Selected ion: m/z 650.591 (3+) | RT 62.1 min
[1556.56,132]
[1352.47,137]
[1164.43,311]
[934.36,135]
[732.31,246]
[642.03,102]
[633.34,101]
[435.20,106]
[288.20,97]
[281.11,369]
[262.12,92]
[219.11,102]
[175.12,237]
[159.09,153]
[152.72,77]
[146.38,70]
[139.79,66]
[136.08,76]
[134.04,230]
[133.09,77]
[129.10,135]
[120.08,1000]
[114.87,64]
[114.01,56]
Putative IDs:
- KEESEESDDDMGFGLFD (prob. 90%)
Modified residues: none | Theoretical neutral mass: 1948.7520 Da | Matched intensity: 64% | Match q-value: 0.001 | Stretches of unproven order: K1-E6, S7-D8, M11-G12, F13-G14
Ion assignments:
134.04,y1
281.11,y2
732.31,b6
934.36,b8
1164.43,b10
1352.47,b12
1556.56,b14
262.12,internal GFG
120.08,imm. F

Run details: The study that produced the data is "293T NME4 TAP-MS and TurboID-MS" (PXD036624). The specimen is from Homo sapiens. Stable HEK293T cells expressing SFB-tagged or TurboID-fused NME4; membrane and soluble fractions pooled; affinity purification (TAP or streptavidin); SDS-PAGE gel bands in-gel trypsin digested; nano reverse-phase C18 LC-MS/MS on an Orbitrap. Experimental condition: strain: HEK293T; material: cells; treatment: bait: NME4. Protease for the digest: trypsin. The instrument was Q Exactive HF, and the fragmentation method was HCD.